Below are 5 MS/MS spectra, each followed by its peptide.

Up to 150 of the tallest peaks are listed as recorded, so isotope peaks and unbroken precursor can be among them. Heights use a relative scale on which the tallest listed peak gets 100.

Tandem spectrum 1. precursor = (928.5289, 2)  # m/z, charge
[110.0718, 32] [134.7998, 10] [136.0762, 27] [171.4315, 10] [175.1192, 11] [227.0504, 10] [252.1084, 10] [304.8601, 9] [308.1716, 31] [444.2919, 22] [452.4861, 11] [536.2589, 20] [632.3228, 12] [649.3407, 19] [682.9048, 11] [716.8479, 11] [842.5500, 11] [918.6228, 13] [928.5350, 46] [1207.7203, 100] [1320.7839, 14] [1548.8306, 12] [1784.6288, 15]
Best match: LGHNNIGTEHILLGLVR (prob. 0.90)
Peak annotations: 110.0718 imm. H; 175.1192 y1; 252.1084 int HN; 308.1716 b3; 444.2919 y4; 536.2589 b5; 632.3228 b6-17; 649.3407 b6; 1207.7203 y11; 1320.7839 y12

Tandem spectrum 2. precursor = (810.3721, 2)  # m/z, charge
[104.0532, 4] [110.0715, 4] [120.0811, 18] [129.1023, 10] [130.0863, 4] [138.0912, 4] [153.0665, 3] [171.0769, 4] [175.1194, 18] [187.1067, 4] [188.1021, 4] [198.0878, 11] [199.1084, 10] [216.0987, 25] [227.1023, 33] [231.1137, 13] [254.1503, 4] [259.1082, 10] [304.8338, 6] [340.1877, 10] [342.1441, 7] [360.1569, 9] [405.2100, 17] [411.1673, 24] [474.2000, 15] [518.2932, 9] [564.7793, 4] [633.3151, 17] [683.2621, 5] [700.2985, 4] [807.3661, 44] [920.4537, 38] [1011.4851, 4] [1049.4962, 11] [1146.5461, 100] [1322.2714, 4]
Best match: [-17.0265]-QFTNPELC[+71.0371]DITER (prob. 0.90)
Peak annotations: 120.0811 imm. F; 175.1194 y1; 188.1021 int TN-28; 198.0878 int TN-18; 199.1084 int PE-28; 216.0987 int TN; 227.1023 int PE; 231.1137 a2; 259.1082 b2; 340.1877 int PEL; 342.1441 b3-18; 360.1569 b3; 405.2100 y3; 474.2000 b4; 518.2932 y4; 564.7793 y9-18^2; 633.3151 y5; 683.2621 b6-17; 700.2985 b6; 807.3661 y6; 920.4537 y7; 1049.4962 y8; 1146.5461 y9

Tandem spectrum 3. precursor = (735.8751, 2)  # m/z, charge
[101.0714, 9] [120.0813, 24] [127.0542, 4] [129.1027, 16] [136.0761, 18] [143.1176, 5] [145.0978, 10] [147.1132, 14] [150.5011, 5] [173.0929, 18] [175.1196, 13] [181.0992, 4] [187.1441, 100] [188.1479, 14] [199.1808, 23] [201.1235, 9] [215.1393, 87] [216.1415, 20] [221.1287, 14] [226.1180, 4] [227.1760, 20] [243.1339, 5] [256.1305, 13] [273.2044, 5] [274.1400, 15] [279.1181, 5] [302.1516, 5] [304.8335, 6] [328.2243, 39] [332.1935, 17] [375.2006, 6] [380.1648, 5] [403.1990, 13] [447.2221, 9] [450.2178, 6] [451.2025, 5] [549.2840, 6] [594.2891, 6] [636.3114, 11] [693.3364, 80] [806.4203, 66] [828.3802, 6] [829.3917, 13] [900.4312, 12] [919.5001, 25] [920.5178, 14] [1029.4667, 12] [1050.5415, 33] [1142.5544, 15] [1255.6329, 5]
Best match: TATFMILGSVC[+71.0371]TR (prob. 0.90)
Peak annotations: 120.0813 imm. F; 145.0978 a2; 173.0929 b2; 175.1196 y1; 256.1305 b3-18; 274.1400 b3; 380.1648 int TFM; 403.1990 b4-18; 450.2178 y3; 451.2025 int ATFM; 549.2840 y4; 636.3114 y5; 693.3364 y6; 806.4203 y7; 919.5001 y8; 1050.5415 y9

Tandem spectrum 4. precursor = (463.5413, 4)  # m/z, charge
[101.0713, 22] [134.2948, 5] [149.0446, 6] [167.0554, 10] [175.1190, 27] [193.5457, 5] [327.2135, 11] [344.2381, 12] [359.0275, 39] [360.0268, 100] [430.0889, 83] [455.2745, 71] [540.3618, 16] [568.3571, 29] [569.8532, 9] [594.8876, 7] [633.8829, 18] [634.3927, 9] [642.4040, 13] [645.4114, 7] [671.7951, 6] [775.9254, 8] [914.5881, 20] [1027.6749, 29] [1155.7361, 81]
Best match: RIGQLQQLIRPFLLR (prob. 0.99)
Peak annotations: 101.0713 imm. Q; 175.1190 y1; 327.2135 b3; 455.2745 b4; 540.3618 a5; 568.3571 b5; 569.8532 y9-17^2; 633.8829 y10-17^2; 642.4040 y10^2; 645.4114 y5; 914.5881 y7; 1027.6749 y8; 1155.7361 y9

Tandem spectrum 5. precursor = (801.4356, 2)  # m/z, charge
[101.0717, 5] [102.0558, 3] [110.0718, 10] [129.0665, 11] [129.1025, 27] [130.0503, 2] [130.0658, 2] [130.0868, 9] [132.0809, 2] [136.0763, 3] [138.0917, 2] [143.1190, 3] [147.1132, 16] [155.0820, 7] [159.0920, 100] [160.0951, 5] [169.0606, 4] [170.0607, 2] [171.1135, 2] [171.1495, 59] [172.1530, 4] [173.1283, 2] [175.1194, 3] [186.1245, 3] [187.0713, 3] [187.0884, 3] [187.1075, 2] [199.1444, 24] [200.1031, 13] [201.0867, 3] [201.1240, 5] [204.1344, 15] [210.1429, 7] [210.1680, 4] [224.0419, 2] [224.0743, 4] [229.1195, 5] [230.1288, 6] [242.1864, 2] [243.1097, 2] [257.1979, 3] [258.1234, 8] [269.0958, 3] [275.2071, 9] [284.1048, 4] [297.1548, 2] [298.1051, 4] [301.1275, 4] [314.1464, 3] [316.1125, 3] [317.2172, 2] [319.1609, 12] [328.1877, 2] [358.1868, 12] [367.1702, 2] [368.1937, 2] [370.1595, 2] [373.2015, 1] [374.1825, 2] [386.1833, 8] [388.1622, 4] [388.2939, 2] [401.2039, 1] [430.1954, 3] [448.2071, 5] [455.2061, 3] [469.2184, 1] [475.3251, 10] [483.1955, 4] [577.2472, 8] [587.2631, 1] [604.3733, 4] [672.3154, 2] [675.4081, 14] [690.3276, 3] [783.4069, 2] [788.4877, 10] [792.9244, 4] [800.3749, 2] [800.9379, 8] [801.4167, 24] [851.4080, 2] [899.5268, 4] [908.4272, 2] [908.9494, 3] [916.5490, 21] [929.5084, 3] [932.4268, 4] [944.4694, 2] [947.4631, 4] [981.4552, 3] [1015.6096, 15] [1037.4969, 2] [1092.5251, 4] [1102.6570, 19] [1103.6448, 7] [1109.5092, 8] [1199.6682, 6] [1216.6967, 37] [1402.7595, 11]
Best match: GAAWNSVQIAESLKK (prob. 0.99)
Peak annotations: 101.0717 a2; 102.0558 imm. E; 129.0665 b2; 129.1025 y1-18; 130.0868 y1-17; 147.1132 y1; 159.0920 imm. W; 160.0951 imm. W 13C; 173.1283 int SL-28; 187.1075 int SV; 200.1031 b3; 201.0867 int AE; 201.1240 int SL; 230.1288 int AW-28; 242.1864 int LK; 257.1979 y2-18; 258.1234 int AW; 275.2071 y2; 358.1868 a4; 386.1833 b4; 388.1622 int WNS; 388.2939 y3; 401.2039 int IAES; 475.3251 y4; 483.1955 b5-17; 587.2631 b6; 604.3733 y5; 675.4081 y6; 788.4877 y7; 792.9244 parent-17^2; 899.5268 y8-17; 916.5490 y8; 1015.6096 y9; 1102.6570 y10; 1199.6682 y11-17; 1216.6967 y11; 1402.7595 y12

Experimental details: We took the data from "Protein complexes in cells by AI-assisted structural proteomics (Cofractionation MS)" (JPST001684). The sample under study is from Bacillus subtilis subsp. subtilis str. 168. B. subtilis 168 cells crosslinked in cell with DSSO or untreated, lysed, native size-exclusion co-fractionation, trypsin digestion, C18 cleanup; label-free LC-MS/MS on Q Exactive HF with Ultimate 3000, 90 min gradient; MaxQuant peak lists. Digested with trypsin.